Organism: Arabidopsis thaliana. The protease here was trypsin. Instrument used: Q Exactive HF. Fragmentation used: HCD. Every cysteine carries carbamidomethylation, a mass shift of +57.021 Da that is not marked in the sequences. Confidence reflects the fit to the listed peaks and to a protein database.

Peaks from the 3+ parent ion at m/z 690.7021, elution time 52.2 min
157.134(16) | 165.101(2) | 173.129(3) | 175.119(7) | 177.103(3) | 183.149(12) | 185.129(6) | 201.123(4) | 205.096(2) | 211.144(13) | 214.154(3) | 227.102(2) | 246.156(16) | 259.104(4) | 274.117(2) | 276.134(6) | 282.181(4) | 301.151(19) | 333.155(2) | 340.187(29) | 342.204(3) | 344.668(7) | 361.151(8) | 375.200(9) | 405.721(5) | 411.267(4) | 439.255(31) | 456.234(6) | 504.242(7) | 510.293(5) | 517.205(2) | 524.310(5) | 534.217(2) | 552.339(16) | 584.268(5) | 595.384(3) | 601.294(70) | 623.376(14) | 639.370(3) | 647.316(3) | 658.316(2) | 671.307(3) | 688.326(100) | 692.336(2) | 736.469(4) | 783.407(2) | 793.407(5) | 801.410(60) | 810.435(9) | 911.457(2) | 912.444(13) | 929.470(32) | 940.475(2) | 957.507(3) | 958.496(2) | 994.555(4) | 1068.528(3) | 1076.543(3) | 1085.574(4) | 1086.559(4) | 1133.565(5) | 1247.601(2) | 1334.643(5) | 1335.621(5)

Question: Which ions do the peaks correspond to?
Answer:
y1 175.119
y2 246.156
y3 375.200
y4 504.242
y5 601.294
y5++ 301.151
y6 688.326
y6++ 344.668
y7 801.410
y8 929.470
y9 1076.543
y10 1133.565
y11 1247.601
y12 1334.643
b2 185.129
b3 282.181
b5 524.310
b6 623.376
b10 994.555
y5-NH3 584.268
y6-NH3 671.307
y7-H2O 783.407
y8-H2O 911.457
y8-NH3 912.444
y8-H2O++ 456.234
a2 157.134
a6 595.384
int(IS-CO) 173.129
int(GF-CO) 177.103
int(LP-CO) 183.149
int(IS) 201.123
int(GF) 205.096
int(LP) 211.144
int(PE) 227.102
int(SNG) 259.104
int(FQ) 276.134
int(GFQ) 333.155
int(PLE) 340.187
int(LEV) 342.204
int(PLEV) 439.255
int(PLEVI) 552.339
int(PLEVIS) 639.370

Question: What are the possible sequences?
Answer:
1) ALPLEVISNGFQISPEEAR [secure, 99%]

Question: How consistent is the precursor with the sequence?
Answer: The computed m/z is 690.7004; the error is therefore +2.5 ppm.

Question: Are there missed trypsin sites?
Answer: No, none.